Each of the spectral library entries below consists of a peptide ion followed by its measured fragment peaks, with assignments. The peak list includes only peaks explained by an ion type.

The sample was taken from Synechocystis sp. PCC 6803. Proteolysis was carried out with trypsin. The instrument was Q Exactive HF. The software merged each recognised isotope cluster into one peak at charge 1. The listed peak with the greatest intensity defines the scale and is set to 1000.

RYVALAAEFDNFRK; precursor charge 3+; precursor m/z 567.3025
(102.055,311) imm(E);
(120.081,896) imm(F);
(136.075,112) imm(Y);
(490.275,322) b4;
(564.325,422) y4;
(603.361,720) b5;
(674.397,1000) b6;
(679.347,582) y5;
(745.434,460) b7;
(826.419,310) y6;
(874.477,572) b8;
(955.464,148) y7;
(1026.499,215) y8
Reliability: 0.99

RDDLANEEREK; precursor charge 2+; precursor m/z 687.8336
(112.087,25) imm(R-NH3);
(129.102,41) y1-H2O;
(147.113,18) y1;
(272.135,81) b2;
(387.161,168) b3;
(432.256,23) y3;
(561.298,92) y4;
(678.831,17) p-H2O^2+;
(786.371,40) y6-H2O;
(814.367,116) b7;
(943.409,17) b8;
(988.503,127) y8;
(1374.659,1000) p
Reliability: 0.99